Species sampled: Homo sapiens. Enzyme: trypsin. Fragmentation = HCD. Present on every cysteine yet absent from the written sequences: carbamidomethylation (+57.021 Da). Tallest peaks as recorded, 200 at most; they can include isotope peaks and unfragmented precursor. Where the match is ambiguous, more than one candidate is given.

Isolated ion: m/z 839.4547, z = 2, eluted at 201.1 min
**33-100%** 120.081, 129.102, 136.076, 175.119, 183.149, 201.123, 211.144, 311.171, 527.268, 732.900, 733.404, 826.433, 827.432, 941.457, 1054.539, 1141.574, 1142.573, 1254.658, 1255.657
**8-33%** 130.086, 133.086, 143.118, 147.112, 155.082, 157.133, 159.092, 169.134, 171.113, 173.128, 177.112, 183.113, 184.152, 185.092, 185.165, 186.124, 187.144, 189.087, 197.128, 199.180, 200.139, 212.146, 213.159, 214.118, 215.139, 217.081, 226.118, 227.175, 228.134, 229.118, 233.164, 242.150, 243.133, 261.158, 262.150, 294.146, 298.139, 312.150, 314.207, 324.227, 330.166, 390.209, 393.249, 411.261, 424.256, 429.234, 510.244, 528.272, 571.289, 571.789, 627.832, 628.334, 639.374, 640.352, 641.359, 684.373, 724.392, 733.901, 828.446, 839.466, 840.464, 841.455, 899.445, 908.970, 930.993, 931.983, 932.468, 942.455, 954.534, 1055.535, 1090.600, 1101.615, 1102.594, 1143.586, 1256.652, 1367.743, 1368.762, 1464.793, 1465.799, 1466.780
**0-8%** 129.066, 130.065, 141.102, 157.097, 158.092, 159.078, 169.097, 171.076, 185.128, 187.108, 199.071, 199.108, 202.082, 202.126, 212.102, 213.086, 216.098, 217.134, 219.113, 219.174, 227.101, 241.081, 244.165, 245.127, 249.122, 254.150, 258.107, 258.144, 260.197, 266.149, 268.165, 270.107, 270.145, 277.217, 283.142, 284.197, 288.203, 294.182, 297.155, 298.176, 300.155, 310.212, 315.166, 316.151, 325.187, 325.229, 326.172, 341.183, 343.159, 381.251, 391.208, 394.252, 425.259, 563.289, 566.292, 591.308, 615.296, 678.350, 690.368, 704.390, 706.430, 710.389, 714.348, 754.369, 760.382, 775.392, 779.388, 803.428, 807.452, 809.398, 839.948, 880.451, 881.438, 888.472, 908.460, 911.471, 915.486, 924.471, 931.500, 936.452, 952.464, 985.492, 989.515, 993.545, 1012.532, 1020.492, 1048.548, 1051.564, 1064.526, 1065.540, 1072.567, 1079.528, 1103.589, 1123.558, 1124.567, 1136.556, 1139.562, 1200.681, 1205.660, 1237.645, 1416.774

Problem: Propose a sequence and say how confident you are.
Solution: (carb)-GIPILSLDWLHQSR
Match confidence: 0.99
Also possible: none found

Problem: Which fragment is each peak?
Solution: 158.092 y1-NH3, 159.092 Imm-W, 173.128 internal-LS-CO, 175.119 y1, 183.113 internal-LS-H2O, 183.149 internal-IP-CO, 184.152 internal-IP-CO isotope, 186.124 a2, 199.180 internal-IL-CO, 201.123 internal-LS, 202.126 internal-LS isotope, 211.144 internal-IP, 212.146 internal-IP isotope, 214.118 b2, 216.098 internal-QS, 227.175 internal-IL, 229.118 internal-LD, 245.127 y2-NH3, 262.150 y2, 298.139 internal-SLD-H2O, 311.171 b3, 314.207 internal-ILS, 316.151 internal-SLD, 324.227 internal-IPI, 325.229 internal-IPI isotope, 390.209 y3, 411.261 internal-PILS, 424.256 b4, 425.259 b4 isotope, 429.234 internal-LSLD, 510.244 y4-NH3, 527.268 y4, 528.272 y4 isotope, 571.289 y9++, 571.789 y9++ isotope, 627.832 y10++, 628.334 y10++ isotope, 639.374 internal-PILSLD, 640.352 y5, 641.359 y5 isotope, 684.373 y11++, 724.392 y12-NH3++, 732.900 y12++, 733.404 y12++ isotope, 733.901 y12++ 2nd isotope, 809.398 y6-NH3, 826.433 y6, 827.432 y6 isotope, 941.457 y7, 942.455 y7 isotope, 1054.539 y8, 1055.535 y8 isotope, 1123.558 y9-H2O, 1141.574 y9, 1142.573 y9 isotope, 1143.586 y9 2nd isotope, 1254.658 y10, 1255.657 y10 isotope, 1256.652 y10 2nd isotope, 1367.743 y11, 1416.774 b12, 1464.793 y12, 1465.799 y12 isotope

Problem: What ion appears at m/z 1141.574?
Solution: The peak at m/z 1141.574 is y9: the last 9 residues (SLDWLHQSR), charge 1+.